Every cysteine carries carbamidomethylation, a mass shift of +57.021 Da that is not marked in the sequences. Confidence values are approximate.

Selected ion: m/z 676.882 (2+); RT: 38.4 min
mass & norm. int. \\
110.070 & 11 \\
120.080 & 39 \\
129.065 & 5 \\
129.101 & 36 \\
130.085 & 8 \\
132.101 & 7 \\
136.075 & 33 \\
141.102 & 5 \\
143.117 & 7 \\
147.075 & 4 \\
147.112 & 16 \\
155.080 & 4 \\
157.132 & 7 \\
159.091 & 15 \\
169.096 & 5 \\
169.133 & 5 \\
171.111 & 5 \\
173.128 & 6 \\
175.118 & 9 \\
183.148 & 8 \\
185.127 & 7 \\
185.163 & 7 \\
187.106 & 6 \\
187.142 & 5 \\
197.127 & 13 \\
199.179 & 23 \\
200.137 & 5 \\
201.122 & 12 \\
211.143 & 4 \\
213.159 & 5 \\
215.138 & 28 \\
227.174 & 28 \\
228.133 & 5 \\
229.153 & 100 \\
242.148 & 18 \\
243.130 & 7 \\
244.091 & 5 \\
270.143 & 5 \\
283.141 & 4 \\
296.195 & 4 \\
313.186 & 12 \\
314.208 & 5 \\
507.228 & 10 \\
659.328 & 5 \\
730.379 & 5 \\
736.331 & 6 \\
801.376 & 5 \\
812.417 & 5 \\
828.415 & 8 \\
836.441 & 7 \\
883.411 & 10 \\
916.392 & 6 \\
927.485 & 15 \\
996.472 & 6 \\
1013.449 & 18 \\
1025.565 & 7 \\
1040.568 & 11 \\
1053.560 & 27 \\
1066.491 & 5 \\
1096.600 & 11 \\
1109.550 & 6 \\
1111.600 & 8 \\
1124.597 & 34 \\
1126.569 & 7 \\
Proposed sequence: GALALVERNEAPL, very strong
Mods: none; Formula: C59H101N17O19; Calculated monoisotopic mass: 1351.7460 Da; Backbone bonds with an ion: 8 of 12; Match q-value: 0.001; Observed mass: 1351.749 Da; Peptide ends: one end was not made by the enzyme; Stretches of unproven order: G1-A2, E7-E10
Peak annotations: {"b2": 129.065, "y1": 132.101, "y2-H2O": 211.143, "y2": 229.153, "b3": 242.148, "b4": 313.186, "y7": 828.415, "y8": 927.485, "a10": 1025.565, "y9": 1040.568, "b10": 1053.560, "a11": 1096.600, "y10": 1111.600, "b11": 1124.597}

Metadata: The sample: organism: human gut metagenome; material: feces (ex vivo cultured gut microbiota). The digesting enzyme was trypsin. Mass spectrometer Orbitrap Exploris 480, fragmentation HCD.